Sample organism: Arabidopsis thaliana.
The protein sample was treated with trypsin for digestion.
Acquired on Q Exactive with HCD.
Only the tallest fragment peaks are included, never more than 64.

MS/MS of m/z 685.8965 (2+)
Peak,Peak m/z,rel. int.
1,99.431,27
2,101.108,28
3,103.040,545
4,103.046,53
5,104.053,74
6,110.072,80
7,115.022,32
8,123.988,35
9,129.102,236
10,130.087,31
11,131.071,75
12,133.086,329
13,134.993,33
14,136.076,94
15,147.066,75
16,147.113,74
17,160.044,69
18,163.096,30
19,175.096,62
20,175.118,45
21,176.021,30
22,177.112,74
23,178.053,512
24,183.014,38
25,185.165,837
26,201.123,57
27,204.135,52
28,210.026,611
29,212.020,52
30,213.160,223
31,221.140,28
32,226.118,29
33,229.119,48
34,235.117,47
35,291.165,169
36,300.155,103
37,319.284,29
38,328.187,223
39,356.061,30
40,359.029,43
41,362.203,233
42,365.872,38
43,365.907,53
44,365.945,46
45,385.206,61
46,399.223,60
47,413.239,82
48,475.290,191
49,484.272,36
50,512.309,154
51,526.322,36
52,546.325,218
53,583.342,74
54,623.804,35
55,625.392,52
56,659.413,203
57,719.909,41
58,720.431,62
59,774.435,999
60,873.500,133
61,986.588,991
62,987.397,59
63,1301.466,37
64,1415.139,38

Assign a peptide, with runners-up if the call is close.
- QGAKLVDLALASGK, probability 0.90

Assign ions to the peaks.
774.435 (y8), 986.588 (y10), 129.102 (y1-H2O), 362.203 (y4), 328.187 (int LVD), 546.325 (y6), 659.413 (y7), 475.290 (y5), 291.165 (y3), 873.500 (y9), 300.155 (int DLA), 413.239 (b8²⁺), 147.113 (y1), 399.223 (int VDLA), 204.135 (y2), 130.087 (y1-NH3), 101.108 (imm. K)

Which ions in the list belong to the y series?
y1, y2, y3, y4, y5, y6, y7, y8, y9 and y10.

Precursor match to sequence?
Using the theoretical m/z of 685.9037, one obtains an error of -10.5 ppm.

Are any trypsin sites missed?
Missed sites: 1, after K4.

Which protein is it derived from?
Probable 2,3-bisphosphoglycerate-independent phosphoglycerate mutase 2 (PGM2, Q9M9K1), residues 97 to 110; it is shared, with other genes numbering 1.